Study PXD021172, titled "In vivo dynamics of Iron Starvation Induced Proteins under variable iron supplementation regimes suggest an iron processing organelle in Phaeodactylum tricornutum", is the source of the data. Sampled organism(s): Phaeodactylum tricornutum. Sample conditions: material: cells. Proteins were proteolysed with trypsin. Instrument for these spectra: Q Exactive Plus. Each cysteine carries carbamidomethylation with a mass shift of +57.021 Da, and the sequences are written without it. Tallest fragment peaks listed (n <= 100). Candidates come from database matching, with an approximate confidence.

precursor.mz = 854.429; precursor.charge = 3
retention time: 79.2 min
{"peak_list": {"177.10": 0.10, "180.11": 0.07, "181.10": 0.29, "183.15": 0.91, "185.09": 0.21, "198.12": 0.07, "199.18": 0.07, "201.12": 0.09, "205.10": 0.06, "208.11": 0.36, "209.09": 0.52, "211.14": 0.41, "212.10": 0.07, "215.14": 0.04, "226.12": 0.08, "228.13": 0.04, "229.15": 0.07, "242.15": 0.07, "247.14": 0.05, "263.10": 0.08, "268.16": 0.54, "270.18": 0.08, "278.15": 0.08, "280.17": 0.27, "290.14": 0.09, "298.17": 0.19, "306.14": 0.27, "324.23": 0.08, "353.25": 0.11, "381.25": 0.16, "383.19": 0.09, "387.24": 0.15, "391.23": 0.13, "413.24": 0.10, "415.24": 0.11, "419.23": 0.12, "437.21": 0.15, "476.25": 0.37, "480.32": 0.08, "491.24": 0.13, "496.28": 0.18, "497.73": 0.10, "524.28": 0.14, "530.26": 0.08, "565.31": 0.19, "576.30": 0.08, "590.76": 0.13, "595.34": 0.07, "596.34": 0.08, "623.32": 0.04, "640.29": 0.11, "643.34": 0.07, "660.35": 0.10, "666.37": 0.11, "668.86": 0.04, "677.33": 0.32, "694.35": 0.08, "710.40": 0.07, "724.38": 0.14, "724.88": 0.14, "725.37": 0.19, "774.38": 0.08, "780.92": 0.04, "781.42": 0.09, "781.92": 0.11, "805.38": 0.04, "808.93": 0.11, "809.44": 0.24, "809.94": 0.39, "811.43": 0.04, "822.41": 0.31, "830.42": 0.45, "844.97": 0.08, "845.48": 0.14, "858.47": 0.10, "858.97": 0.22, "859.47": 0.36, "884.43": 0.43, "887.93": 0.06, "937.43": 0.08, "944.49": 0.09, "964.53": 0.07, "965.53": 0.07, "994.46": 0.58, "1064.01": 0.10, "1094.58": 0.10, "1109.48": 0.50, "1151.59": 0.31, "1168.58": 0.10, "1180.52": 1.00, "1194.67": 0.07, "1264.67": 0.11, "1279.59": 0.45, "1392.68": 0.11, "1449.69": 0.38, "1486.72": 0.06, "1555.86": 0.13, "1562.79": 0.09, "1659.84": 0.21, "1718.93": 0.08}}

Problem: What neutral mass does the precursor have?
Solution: Neutral mass = 3 × (m/z − 1.00728) = 2560.265 Da.

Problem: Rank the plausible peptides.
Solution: QPPLGFFDPLGLVADGDQEKFDR
Confidence: very strong
Alternatives: none in contention

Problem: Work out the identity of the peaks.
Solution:
mz,ion
1180.52,y10
183.15,int(PL-CO)
994.46,y8
268.16,int(PLG)
209.09,b2-NH3
1109.48,y9
830.42,y15++
1279.59,y11
884.43,b8-H2O
211.14,int(PL)
1449.69,y13
476.25,b5-NH3
208.11,b2-H2O
677.33,y5-NH3
1151.59,b11-H2O
822.41,y6
306.14,b3-NH3
1659.84,y15
565.31,y4
381.25,int(PLGL)
437.21,y3
590.76,y10++
419.23,b4-NH3
1392.68,y12
640.29,y11++
1264.67,b12-H2O
415.24,int(PLGF)
497.73,y8++
177.10,int(GF-CO)
1094.58,b10-H2O
1168.58,y21++
290.14,y2
1562.79,y14
383.19,int(DPLG)
270.18,int(GLV)
480.32,int(PLGLV)
226.12,b2
694.35,y5
263.10,int(FD)
937.43,y7
198.12,a2
887.93,y16++
205.10,int(GF)
623.32,b6-NH3
805.38,y6-NH3